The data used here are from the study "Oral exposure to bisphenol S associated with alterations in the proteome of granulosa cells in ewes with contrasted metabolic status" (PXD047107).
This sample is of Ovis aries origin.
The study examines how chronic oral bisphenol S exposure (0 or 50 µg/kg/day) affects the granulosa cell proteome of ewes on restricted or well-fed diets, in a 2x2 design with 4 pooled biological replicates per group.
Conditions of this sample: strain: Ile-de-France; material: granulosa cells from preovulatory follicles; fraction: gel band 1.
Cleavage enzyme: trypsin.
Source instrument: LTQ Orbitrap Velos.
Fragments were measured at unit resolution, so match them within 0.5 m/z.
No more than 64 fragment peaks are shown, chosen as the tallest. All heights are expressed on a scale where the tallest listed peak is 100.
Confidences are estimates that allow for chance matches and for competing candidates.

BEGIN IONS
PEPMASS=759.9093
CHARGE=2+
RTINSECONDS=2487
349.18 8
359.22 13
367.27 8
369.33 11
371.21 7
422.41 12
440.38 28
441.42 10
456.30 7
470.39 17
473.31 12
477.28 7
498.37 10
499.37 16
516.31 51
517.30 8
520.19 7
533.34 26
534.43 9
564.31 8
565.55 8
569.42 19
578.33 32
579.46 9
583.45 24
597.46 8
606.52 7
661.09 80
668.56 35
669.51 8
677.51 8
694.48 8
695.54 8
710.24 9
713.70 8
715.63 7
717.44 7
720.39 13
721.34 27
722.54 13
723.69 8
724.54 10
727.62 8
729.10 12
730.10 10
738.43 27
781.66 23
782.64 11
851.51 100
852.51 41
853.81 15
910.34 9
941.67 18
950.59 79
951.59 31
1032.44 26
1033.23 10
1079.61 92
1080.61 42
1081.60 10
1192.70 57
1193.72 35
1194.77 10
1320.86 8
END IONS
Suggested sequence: VVKLEVLC[Carbamidomethyl]TQC[Propionamide]R [likely]
Measured neutral mass: 1517.804 Da
Identified fragments:
y2	349.18
b4-H2O	422.41
b4	440.38
b4 isotope	441.42
y3	477.28
b5	569.42
y4	578.33
y4 isotope	579.46
y10++	661.09
b6	668.56
b6 isotope	669.51
y5-H2O	720.39
y5-NH3	721.34
y5-NH3 isotope	722.54
y5	738.43
b7	781.66
b7 isotope	782.64
y6	851.51
y6 isotope	852.51
b8	941.67
y7	950.59
y7 isotope	951.59
y8	1079.61
y8 isotope	1080.61
y9	1192.70
y9 isotope	1193.72
y10	1320.86